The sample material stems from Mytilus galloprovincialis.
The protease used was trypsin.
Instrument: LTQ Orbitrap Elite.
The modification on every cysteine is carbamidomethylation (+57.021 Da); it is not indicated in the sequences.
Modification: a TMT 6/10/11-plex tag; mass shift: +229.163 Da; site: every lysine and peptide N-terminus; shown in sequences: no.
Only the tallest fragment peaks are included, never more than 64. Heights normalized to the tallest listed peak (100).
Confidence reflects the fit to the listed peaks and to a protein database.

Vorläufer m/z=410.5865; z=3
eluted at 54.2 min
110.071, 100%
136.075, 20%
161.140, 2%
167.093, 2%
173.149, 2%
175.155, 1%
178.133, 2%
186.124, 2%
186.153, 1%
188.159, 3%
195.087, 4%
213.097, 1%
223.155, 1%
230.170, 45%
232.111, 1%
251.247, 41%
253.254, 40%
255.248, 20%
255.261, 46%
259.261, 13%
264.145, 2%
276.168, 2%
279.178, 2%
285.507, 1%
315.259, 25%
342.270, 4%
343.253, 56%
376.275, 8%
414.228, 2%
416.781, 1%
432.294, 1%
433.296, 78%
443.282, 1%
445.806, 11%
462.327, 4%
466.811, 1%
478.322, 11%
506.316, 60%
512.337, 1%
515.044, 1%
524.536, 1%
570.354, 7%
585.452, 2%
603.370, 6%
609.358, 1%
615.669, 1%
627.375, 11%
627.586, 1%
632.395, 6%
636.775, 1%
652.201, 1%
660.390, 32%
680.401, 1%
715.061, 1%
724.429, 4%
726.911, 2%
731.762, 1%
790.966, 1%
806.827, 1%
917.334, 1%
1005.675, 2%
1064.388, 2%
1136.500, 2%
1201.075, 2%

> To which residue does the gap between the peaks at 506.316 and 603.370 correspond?
The observed gap, 97.054, agrees with the residue mass of proline (P), 97.053.

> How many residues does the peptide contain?
Number of residues: 7.

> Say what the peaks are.
immonium H 110.071 | y2 433.296 | b2 506.316 | b1 343.253 | cleaved tag 230.170 | b4 660.390 | a1 315.259 | immonium Y 136.075 | y4 627.375 | a2 478.322 | y1 376.275 | y3 570.354 | b3 603.370 | a4 632.395 | internal-GH 195.087 | y5 724.429 | internal-GH-28 167.093

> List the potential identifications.
IYPGHGK
P(correct): 99%

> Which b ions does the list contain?
b1, b2, b3 and b4.

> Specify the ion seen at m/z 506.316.
m/z 506.316 is assigned as b2, that is, the first 2 residues (IY), charge 1+.

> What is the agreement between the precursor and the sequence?
Theoretical m/z = 410.5851, thus error = +3.5 ppm.

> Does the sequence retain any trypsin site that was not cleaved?
It has none.